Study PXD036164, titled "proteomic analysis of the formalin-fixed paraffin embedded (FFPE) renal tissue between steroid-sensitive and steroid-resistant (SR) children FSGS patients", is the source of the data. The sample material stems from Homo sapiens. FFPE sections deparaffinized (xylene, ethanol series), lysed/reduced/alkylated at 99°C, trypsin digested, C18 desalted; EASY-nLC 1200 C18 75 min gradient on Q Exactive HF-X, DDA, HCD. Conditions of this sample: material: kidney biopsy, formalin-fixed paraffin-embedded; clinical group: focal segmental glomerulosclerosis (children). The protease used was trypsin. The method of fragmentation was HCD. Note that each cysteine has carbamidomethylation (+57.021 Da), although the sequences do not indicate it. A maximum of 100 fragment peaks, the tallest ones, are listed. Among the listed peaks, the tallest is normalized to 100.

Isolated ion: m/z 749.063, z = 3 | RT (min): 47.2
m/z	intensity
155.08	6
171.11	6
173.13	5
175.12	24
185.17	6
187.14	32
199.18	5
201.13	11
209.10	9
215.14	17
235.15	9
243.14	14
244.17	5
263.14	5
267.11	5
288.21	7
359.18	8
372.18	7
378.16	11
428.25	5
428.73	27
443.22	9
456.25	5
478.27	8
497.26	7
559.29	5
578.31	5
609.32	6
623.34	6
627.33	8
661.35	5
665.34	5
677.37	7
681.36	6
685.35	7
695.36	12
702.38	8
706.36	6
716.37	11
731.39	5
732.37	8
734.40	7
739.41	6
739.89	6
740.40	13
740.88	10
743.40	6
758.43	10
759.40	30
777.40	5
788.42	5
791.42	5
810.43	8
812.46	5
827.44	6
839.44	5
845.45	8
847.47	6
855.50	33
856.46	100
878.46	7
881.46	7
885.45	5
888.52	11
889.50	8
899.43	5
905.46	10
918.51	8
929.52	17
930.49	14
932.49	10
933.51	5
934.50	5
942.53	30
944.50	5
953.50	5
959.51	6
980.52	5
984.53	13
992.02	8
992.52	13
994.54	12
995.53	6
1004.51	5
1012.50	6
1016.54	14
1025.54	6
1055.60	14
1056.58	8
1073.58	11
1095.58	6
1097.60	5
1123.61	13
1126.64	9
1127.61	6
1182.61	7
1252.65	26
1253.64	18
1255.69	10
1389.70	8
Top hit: VYDLTK(me)FLEEHPGGEEVLR - about even or VYDLTKFLE(me)EHPGGEEVLR - less likely
Protein match: Cytochrome b5 (CYB5A, P00167)
Position in protein: 34-52
Marked peaks (first sequence): [(856.46, "y8"), (759.40, "y7"), (428.73, "y8^2"), (1252.65, "b10"), (175.12, "y1"), (1123.61, "b9"), (992.52, "y17^2 M+1"), (695.36, "b11^2"), (378.16, "b3"), (235.15, "a2"), (1389.70, "b11"), (992.02, "y17^2"), (702.38, "y6"), (685.35, "y6-NH3"), (734.40, "b6"), (372.18, "internal LEE"), (288.21, "y2"), (881.46, "b7"), (497.26, "y9^2"), (623.34, "y16^3"), (827.44, "y14^2"), (263.14, "b2"), (839.44, "y8-NH3"), (934.50, "y16^2")]